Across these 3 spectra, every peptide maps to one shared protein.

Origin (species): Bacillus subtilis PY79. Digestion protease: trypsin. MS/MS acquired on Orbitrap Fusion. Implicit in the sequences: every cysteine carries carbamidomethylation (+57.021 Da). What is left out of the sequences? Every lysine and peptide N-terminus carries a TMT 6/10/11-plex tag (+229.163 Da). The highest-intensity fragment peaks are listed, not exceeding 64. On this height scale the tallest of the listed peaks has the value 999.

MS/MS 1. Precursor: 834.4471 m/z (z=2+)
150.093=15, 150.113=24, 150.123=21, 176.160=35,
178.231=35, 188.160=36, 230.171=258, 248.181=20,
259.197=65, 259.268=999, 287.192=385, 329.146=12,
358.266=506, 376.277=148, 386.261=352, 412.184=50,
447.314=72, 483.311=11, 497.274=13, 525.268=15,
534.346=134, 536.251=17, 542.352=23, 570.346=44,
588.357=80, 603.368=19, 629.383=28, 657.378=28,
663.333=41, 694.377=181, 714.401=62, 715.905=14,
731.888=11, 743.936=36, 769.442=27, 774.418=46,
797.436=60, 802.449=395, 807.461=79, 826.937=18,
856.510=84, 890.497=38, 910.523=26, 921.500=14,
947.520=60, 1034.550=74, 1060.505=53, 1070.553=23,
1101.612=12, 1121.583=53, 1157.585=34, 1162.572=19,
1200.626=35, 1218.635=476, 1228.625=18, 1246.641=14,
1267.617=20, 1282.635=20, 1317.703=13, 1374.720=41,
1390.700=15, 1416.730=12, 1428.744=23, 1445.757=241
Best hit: GVPSSGM(ox)ICSAK, 99%
What each peak is:
  230.171 whole tag
  259.197 a1
  287.192 b1
  329.146 int. PSSG
  358.266 a2
  376.277 y1
  386.261 b2
  447.314 y2
  483.311 b3
  534.346 y3
  542.352 a4
  570.346 b4
  629.383 a5
  657.378 b5
  694.377 y4
  714.401 b6
  797.436 b7-64
  802.449 p-64^2
  807.461 y5
  890.497 y6-64
  910.523 b8-64
  947.520 y7-64
  1034.550 y8-64
  1070.553 b9-64
  1121.583 y9-64
  1157.585 b10-64
  1218.635 y10-64
  1228.625 b11-64
  1282.635 y10
  1317.703 y11-64

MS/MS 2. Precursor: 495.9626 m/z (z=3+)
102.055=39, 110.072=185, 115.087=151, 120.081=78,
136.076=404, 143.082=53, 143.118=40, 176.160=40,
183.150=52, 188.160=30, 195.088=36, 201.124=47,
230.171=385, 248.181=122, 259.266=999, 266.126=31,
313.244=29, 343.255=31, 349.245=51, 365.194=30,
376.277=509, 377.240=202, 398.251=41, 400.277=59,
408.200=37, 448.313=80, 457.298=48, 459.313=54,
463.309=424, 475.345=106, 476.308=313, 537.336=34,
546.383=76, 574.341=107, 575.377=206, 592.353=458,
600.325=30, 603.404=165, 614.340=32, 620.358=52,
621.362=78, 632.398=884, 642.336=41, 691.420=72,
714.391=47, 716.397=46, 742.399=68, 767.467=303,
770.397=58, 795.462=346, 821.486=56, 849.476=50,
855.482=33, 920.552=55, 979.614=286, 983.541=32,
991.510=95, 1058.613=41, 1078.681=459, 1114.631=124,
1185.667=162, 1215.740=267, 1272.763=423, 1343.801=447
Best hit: FVVGYVESK, 99%
What each peak is:
  102.055 imm E
  120.081 imm F
  136.076 imm Y
  230.171 whole tag
  349.245 a1
  376.277 y1
  377.240 b1
  448.313 a2
  463.309 y2
  476.308 b2
  574.341 y3-18
  575.377 b3
  592.353 y3
  632.398 b4
  691.420 y4
  767.467 a5
  795.462 b5

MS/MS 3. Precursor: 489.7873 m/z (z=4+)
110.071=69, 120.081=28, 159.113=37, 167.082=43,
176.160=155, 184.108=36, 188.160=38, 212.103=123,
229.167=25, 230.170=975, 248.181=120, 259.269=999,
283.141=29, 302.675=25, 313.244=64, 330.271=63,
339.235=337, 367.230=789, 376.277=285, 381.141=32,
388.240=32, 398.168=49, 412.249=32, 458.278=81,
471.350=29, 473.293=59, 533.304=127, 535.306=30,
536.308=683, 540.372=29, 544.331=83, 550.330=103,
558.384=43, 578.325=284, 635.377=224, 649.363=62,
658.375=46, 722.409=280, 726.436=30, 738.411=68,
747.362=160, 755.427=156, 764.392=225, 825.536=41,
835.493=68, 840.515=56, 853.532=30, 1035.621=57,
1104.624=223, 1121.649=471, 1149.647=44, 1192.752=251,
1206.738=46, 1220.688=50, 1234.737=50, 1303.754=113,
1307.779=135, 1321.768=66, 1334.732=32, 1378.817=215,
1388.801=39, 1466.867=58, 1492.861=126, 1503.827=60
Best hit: HPNADKLSVCK, 99%
What each peak is:
  110.071 imm H
  184.108 int. PN-28
  212.103 int. PN
  230.170 whole tag
  283.141 int. PNA
  339.235 a1
  367.230 b1
  376.277 y1
  398.168 int. PNAD
  412.249 b7^3
  471.350 int. KL
  473.293 int. DK
  536.308 y2
  540.372 int. KLS-18
  544.331 int. ADK
  550.330 a3
  558.384 int. KLS
  578.325 b3
  635.377 y3
  649.363 b4
  658.375 int. NADK
  722.409 y4
  747.362 b5-17
  755.427 int. PNADK
  764.392 b5
  835.493 y5
  1104.624 b6-17
  1121.649 b6
  1192.752 y6
  1206.738 a7
  1234.737 b7
  1303.754 b8-18
  1307.779 y7
  1321.768 b8
  1378.817 y8
  1492.861 y9

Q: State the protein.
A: Putative tRNA-binding protein YtpR (ytpR, O34943).

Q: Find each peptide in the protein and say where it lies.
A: FVVGYVESK (96-104), HPNADKLSVCK (107-117), GVPSSGMICSAK (162-173).

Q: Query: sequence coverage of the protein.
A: Residues covered: 32; residues in the protein: 201; coverage: 16%.